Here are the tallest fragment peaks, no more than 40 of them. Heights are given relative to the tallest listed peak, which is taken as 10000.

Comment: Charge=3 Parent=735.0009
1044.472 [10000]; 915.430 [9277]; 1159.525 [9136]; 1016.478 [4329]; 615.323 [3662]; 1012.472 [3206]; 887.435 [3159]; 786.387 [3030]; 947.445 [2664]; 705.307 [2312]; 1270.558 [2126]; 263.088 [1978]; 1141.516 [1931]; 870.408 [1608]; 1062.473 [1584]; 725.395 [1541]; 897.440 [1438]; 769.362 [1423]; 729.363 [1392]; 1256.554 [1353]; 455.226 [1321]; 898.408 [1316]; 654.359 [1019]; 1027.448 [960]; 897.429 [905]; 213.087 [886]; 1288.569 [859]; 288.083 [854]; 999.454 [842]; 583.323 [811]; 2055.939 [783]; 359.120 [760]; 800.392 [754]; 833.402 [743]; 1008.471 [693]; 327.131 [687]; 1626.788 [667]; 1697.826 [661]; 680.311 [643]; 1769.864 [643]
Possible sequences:
- KRGASDNGEEPDNKKAAGDDE (0.99)
Molecular formula: C86H139N29O39
Precursor mass error: +1.1 ppm
Explained intensity: 85%
Cleavages seen: 13 of 20
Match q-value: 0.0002
Protein: Acidic leucine-rich nuclear phosphoprotein 32-related protein 1 (F33H2.3, O62220)
Location: 209-229
Precursor neutral mass: 2201.981 Da
Order taken from the database: K1-D6, A17-D19
Peak identities: {"internal-PD": 213.087, "y2": 263.088, "internal-GDD": 288.083, "internal-PDN": 327.131, "internal-AGDD": 359.120, "internal-PDNK": 455.226, "internal-PDNKK": 583.323, "b6": 615.323, "internal-PDNKKA": 654.359, "y7": 705.307, "b7": 729.363, "b8-NH3": 769.362, "b8": 786.387, "y8": 833.402, "a9": 887.435, "b9-NH3": 898.408, "b9": 915.430, "y9": 947.445, "a10": 1016.478, "b10-NH3": 1027.448, "b10": 1044.472, "y10": 1062.473, "b11": 1141.516, "y11": 1159.525, "b12": 1256.554, "y12-H2O": 1270.558, "y12": 1288.569, "b15": 1626.788, "b16": 1697.826, "b20": 2055.939}

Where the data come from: Organism of origin: Caenorhabditis elegans. Sample conditions: strain: syp-4::ha(ie29); gfp::cosa-1(meIs8); genotype: HA-tagged SYP-4, GFP-tagged COSA-1; material: meiotic nuclei from germline; time: young adult (48 hours after L1); medium: peptone-enriched nematode growth medium with E. coli OP50; treatment: bait: anti-HA antibody (SYP-4::HA); extract: anti-HA immunoprecipitation, in-gel digestion. Proteolysis was carried out with chymotrypsin.